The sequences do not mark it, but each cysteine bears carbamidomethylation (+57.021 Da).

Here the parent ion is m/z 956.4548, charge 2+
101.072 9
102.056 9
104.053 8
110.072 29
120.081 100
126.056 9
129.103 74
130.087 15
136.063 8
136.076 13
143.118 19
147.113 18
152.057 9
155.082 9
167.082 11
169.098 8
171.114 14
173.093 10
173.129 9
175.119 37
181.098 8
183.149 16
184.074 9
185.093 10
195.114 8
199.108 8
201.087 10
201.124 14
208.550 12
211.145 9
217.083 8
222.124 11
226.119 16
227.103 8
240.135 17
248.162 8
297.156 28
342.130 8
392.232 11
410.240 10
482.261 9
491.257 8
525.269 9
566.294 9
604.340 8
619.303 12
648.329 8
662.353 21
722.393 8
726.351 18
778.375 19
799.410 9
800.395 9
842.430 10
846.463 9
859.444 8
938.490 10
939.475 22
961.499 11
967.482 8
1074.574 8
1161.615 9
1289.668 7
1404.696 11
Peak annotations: y1 175.119, y4 491.257, y5 604.340, y7 846.463, y8 961.499, y9 1074.574, y10 1161.615, y11 1289.668, y12 1404.696, b3-H3PO4 297.156, b4-H3PO4 410.240, b5-H3PO4 525.269, immonium Q 101.072, immonium E 102.056
Suggested sequence: (ac)-S(ph)GKLDQSLDEILSTQR (near certain)
Modified residues: acetylation on the N-terminus and phosphorylation on S1
Formula: C76H131N22O33P
Precursor error: -1.9 ppm
Matched intensity: 19%
Bond coverage: 9 of 15
From protein: RNA binding domain-containing protein (NCU01793, Q1K554)
Location: 2-17
Taxon: Neurospora crassa

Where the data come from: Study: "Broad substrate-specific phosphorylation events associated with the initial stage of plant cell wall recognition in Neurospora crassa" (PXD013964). Taxon: Neurospora crassa. Proteolysis was carried out with trypsin. Acquired on Q Exactive.